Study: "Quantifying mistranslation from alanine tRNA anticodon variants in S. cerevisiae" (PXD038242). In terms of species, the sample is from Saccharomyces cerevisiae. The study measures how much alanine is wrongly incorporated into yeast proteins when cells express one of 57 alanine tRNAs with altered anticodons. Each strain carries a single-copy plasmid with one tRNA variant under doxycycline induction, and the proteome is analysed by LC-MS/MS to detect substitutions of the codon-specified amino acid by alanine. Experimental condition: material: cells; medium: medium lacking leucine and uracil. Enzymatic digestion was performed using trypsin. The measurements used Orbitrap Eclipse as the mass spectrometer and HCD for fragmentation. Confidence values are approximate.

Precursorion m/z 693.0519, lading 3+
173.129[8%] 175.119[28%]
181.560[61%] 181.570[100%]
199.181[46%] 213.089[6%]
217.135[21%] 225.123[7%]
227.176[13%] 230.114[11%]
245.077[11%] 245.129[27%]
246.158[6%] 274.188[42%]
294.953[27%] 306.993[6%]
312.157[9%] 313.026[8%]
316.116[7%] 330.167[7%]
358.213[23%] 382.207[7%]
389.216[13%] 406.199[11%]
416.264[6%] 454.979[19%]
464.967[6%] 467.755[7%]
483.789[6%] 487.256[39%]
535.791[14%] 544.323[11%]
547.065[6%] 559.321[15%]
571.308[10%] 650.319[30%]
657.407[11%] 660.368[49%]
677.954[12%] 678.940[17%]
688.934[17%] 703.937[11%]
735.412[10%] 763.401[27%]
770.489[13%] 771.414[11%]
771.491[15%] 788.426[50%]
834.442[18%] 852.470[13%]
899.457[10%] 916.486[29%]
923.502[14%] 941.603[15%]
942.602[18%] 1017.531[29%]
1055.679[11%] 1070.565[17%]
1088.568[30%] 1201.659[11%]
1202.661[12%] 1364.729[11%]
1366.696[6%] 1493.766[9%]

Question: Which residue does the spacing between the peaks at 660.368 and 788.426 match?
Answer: The distance between the peaks is 128.058, which fits the residue mass of glutamine (Q), 128.059.

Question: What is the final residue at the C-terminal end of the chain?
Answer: R = arginine.

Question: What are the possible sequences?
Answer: LIPFLEYLATQQTK(ac)DVR, probability 99%

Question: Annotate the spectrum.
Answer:
m/z 175.119: y1
m/z 274.188: y2
m/z 389.216: y3
m/z 559.321: y4
m/z 660.368: y5
m/z 788.426: y6
m/z 916.486: y7
m/z 1017.531: y8
m/z 1088.568: y9
m/z 1201.659: y10
m/z 1364.729: y11
m/z 1493.766: y12
m/z 227.176: b2
m/z 899.457: y7-17
m/z 1070.565: y9-18
m/z 535.791: y9-18^2+
m/z 199.181: a2
m/z 358.213: internal IPF
m/z 406.199: internal LEY
m/z 487.256: internal PFLE
m/z 650.319: internal PFLEY
m/z 763.401: internal PFLEYL
m/z 1202.661: y10 iso1

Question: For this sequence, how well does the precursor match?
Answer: Using the theoretical m/z of 693.0491, one obtains an error of +4.0 ppm.

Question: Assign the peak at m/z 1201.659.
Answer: Ion y10 is the peak at m/z 1201.659: the last 10 residues (LATQQTKDVR), charge 1+.